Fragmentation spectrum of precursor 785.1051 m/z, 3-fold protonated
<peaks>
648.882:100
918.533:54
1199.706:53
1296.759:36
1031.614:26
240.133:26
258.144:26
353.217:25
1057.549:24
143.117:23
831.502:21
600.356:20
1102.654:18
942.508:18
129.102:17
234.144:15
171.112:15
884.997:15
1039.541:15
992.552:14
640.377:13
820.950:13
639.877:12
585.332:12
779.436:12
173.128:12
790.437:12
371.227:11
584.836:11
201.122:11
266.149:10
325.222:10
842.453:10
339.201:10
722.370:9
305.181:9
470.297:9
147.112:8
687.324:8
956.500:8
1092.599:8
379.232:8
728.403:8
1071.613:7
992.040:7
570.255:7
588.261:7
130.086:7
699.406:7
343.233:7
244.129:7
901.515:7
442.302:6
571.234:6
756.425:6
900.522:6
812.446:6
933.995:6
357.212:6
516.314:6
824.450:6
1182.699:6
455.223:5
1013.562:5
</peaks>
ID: GLSLVDKENTPPALSGTRVLASK, probability 99%
Calculated monoisotopic mass: 2352.3013 Da
Error: -3.3 ppm
Backbone bonds with an ion: 17 of 22
Precursor neutral mass: 2352.293 Da
Peaks accounted for: 648.882 [y13++] | 918.533 [y9] | 1199.706 [y12] | 1296.759 [y13] | 1031.614 [y10] | 240.133 [b3-H2O] | 258.144 [b3] | 353.217 [b4-H2O] | 1057.549 [b10] | 143.117 [a2] | 831.502 [y8] | 600.356 [y12++] | 1102.654 [y11] | 942.508 [y18++] | 129.102 [y1-H2O] | 234.144 [y2] | 171.112 [b2] | 884.997 [y17++] | 1039.541 [b10-H2O] | 640.377 [y13-H2O++ isotope] | 820.950 [y16++] | 639.877 [y13-H2O++] | 779.436 [precursor-NH3+++] | 371.227 [b4] | 201.122 [y4-NH3++] | 266.149 [int(PPA)] | 842.453 [b8] | 305.181 [y3] | 470.297 [b5] | 147.112 [y1] | 956.500 [b9] | 379.232 [y7-NH3++] | 728.403 [y21+++] | 992.040 [y19++] | 130.086 [y1-NH3] | 699.406 [y14++] | 343.233 [a4] | 244.129 [int(DK)] | 901.515 [y9-NH3] | 442.302 [a5] | 756.425 [y15++] | 900.522 [y9-H2O] | 933.995 [y18-NH3++] | 357.212 [b7++] | 516.314 [y10++] | 824.450 [b8-H2O]

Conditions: Origin (species): Homo sapiens. Protease used: trypsin. The method of fragmentation was HCD.